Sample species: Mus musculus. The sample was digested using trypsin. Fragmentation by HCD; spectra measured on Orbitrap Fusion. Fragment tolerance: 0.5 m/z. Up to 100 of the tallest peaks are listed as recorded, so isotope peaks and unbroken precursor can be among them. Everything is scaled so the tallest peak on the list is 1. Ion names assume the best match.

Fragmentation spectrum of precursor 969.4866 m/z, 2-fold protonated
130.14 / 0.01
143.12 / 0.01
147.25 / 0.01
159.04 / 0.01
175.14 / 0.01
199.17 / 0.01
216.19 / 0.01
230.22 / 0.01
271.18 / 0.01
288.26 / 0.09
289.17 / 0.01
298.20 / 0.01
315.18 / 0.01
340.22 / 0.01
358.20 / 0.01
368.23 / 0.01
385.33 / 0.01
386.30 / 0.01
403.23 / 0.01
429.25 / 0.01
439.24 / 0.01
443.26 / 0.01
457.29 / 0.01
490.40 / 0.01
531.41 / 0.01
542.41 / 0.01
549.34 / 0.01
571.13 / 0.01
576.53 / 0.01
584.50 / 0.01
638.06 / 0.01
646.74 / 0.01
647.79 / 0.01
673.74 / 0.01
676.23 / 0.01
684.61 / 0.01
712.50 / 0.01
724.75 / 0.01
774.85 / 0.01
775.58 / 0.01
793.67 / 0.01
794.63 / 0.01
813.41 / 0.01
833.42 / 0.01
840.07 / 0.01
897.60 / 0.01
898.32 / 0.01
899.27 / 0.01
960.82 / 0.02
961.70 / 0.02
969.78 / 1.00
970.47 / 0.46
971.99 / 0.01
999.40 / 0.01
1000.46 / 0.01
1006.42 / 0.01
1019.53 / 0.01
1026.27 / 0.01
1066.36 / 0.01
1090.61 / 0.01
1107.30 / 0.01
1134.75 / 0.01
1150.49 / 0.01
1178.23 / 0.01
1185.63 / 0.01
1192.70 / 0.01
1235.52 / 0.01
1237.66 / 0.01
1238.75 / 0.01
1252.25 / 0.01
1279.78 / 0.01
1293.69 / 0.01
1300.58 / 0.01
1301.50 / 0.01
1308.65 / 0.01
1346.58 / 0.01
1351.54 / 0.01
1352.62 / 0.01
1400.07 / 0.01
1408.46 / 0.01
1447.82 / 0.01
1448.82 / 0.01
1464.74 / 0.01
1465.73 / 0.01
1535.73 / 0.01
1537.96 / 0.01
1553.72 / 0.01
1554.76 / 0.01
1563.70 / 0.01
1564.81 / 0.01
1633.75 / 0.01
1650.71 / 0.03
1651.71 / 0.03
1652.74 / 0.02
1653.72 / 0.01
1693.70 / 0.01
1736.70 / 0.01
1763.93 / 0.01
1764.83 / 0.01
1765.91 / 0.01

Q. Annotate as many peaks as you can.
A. 175.14: y1 +R | 288.26: y2 +L | 403.23: y3 +D | 143.12: b2 +AA | 230.22: b3 +S | 358.20: b4 +Q | 457.29: b5 +V | 1535.73: b13 | 1650.71: b14 +D | 1763.93: b15 +L | 271.18: y2-NH3 | 385.33: y3-H2O | 833.42: y6-NH3 | 1019.53: y7-NH3 | 1150.49: y8-NH3 | 1237.66: y9-NH3 | 1464.74: y11-NH3 | 340.22: b4-H2O | 439.24: b5-H2O | 429.25: a5 | 960.82: prec-H2O++ | 159.04: imm W | 1238.75: y9-NH3 iso1 | 1465.73: y11-NH3 iso1 | 1651.71: b14 iso1 | 1764.83: b15 iso1

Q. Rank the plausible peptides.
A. {"AASQVLNSMWQYRDLR": "99%"}

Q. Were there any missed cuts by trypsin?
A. The peptide has 1, after R13.

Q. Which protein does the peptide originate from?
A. Catenin delta-2 (Ctnnd2, O35927), residues 1030 to 1045.

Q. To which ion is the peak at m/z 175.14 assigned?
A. That peak, m/z 175.14, is y1: the last residue (R), charge 1+.

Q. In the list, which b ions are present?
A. b2, b3, b4, b5, b13, b14 and b15.